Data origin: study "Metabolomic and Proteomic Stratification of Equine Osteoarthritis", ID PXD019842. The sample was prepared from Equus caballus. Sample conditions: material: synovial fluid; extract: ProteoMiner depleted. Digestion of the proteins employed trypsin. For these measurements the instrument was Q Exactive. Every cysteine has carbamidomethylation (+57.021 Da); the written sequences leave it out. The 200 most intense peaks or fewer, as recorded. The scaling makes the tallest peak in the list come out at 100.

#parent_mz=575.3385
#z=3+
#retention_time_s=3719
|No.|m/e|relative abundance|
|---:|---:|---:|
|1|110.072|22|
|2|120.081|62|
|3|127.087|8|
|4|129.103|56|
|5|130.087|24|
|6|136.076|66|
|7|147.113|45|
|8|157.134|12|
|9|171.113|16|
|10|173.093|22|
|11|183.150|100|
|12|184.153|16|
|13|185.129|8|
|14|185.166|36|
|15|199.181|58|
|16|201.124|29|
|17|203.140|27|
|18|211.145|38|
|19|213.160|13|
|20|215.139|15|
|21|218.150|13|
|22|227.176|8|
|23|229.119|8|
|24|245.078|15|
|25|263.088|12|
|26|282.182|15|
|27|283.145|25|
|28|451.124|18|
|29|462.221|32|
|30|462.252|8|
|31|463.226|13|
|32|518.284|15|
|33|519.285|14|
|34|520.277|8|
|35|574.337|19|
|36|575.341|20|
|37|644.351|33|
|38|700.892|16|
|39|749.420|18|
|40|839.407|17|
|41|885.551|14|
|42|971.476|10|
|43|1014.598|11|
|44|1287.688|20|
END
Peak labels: 129.103 = y1-H2O, 130.087 = y1-NH3, 147.113 = y1, 199.181 = a2, 201.124 = y2-NH3, 218.150 = y2, 227.176 = b2, 282.182 = int PLA, 575.341 = precursor^3+, 644.351 = y12^2+, 700.892 = y13^2+, 749.420 = y14^2+, 885.551 = y8, 1014.598 = y9, 1287.688 = y12
Best hit: LLPLASDEALIRDVAK - 90%
PTMs: none | Formula: C77H134N20O24 | Theoretical neutral mass: 1722.9880 Da | Error: +3.3 ppm | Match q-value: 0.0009 | Protein: Alpha-1,4 glucan phosphorylase (PYGB, F6ZD04) | Taxon: Equus caballus | Precursor neutral mass: 1722.994 Da